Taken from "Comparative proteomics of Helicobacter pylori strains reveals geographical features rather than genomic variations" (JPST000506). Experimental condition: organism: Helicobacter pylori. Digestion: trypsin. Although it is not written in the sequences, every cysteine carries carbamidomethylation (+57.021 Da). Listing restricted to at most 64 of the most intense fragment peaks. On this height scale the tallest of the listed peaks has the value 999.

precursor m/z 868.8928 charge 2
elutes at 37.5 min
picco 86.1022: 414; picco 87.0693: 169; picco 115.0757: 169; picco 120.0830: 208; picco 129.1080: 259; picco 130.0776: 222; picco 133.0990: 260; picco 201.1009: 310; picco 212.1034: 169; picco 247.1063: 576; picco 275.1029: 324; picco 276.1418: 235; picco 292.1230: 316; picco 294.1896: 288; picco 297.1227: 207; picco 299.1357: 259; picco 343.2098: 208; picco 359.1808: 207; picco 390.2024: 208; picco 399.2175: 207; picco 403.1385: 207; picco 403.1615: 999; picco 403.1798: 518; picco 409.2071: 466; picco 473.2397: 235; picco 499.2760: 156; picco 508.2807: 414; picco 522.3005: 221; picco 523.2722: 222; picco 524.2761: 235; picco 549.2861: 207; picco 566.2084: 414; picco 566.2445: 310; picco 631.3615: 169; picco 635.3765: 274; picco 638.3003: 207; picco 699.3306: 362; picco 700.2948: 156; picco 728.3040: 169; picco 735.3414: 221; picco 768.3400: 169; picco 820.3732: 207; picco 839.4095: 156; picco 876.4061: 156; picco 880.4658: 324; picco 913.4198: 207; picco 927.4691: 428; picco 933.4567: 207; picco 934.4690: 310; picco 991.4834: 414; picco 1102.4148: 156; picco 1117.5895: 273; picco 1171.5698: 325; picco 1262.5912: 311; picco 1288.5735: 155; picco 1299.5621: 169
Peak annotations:
m/z 409.2071: y3 +DFK
m/z 522.3005: y4 +L
m/z 635.3765: y5 +L
m/z 880.4658: y7 +NM
m/z 1171.5698: y9 +YQ
m/z 275.1029: b2 +[Gln->pyro-Glu]-QY
m/z 403.1615: b3 +Q
m/z 1102.4148: b8
m/z 991.4834: y8-17
m/z 247.1063: a2
m/z 473.2397: int(MLLD)
m/z 120.0830: imm(F)
Match: [Gln->pyro-Glu]-QYQYYQNMLLDFK [99%]
Mods: cyclisation to pyroglutamate on the N-terminus | Elemental formula: C82H113N17O23S | Theoretical neutral mass: 1735.7916 Da | Precursor error: -11.8 ppm | Explained intensity: 29% | Order taken from the database: Q1-Y2, Y5-Q6, N7-M8, D11-K13